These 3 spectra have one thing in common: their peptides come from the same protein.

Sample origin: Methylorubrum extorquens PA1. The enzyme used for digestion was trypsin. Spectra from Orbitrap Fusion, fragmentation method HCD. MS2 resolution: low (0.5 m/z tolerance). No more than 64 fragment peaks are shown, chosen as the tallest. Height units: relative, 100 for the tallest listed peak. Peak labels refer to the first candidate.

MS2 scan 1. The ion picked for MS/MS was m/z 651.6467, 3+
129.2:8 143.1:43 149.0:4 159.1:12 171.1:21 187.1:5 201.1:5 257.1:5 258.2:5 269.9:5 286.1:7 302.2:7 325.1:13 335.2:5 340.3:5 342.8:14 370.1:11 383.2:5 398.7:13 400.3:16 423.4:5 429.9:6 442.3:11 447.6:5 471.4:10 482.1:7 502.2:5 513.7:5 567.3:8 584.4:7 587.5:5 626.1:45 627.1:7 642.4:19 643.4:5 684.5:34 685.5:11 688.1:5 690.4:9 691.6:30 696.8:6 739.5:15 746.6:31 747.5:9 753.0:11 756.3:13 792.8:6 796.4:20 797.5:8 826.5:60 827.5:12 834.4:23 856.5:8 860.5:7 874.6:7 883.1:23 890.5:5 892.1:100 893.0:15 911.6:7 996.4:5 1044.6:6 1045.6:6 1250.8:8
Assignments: 892.1 = y15++ | 826.5 = y14++ | 143.1 = a2 | 746.6 = y13++ | 883.1 = y15-H2O++ | 171.1 = b2 | 796.4 = y7 | 642.4 = y5 | 739.5 = y6 | 398.7 = y7++ | 797.5 = y7 M+1 | 129.2 = y1-H2O | 302.2 = b3 | 860.5 = b7 | 1044.6 = b9 | 643.4 = y5 M+1 | 996.4 = y9 | 335.2 = y3
Peptide matches:
  AVMC[+57.0215]LREPSLGPC[+57.0215]FGMK, near certain

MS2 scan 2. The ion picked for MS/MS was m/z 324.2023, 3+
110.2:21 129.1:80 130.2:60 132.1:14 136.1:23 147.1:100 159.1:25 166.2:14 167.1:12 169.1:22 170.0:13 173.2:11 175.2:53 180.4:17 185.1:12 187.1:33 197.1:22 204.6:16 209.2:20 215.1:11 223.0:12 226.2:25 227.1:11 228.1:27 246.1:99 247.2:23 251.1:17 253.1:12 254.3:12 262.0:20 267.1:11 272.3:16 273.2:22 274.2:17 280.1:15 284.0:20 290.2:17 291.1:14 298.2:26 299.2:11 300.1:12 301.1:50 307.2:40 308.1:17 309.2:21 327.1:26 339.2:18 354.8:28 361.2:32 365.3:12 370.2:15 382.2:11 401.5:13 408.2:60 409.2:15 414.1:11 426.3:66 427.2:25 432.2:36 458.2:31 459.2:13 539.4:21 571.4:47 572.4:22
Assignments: 147.1 = y1 | 246.1 = y2 | 129.1 = y1-H2O | 426.3 = b4 | 307.2 = b3-H2O | 432.2 = y4 | 361.2 = y3 | 226.2 = b2 | 427.2 = b4 M+1 | 273.2 = y5++ | 539.4 = b5
Peptide matches:
  KPVTLADVK, near certain

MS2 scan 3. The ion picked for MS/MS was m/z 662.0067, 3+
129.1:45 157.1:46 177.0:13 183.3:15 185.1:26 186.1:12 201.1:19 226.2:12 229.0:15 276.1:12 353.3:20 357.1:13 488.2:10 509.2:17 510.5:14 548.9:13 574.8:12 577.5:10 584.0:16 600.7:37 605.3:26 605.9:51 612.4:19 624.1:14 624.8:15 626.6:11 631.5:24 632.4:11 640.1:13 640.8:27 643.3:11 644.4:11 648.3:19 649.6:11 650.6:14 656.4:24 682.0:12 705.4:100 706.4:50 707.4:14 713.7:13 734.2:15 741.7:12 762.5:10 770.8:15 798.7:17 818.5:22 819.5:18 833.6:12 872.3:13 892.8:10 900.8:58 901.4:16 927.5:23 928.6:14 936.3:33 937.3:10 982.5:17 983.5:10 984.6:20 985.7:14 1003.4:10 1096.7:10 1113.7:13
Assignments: 705.4 = y6 | 900.8 = y16++ | 706.4 = y6 M+1 | 157.1 = a2 | 129.1 = y1-H2O | 600.7 = y16+++ | 936.3 = y17++ | 185.1 = b2 | 631.5 = b12-H2O++ | 656.4 = precursor-H2O+++ | 353.3 = y6++ | 612.4 = y11++ | 201.1 = y2-NH3 | 798.7 = y14++ | 509.2 = y4 | 584.0 = b11++ or y10++ | 734.2 = y13++ | 872.3 = y15++ | 1003.4 = y9
Peptide matches:
  LAGFEKDGYGKLPVC[+57.0215]MAK, near certain

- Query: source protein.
  Formate--tetrahydrofolate ligase (fhs, A9VZT0).

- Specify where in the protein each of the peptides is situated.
  AVMCLREPSLGPCFGMK (89-105), KPVTLADVK (231-239), LAGFEKDGYGKLPVCMAK (472-489).

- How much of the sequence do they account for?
  Out of 557 residues, 44; that is 8%.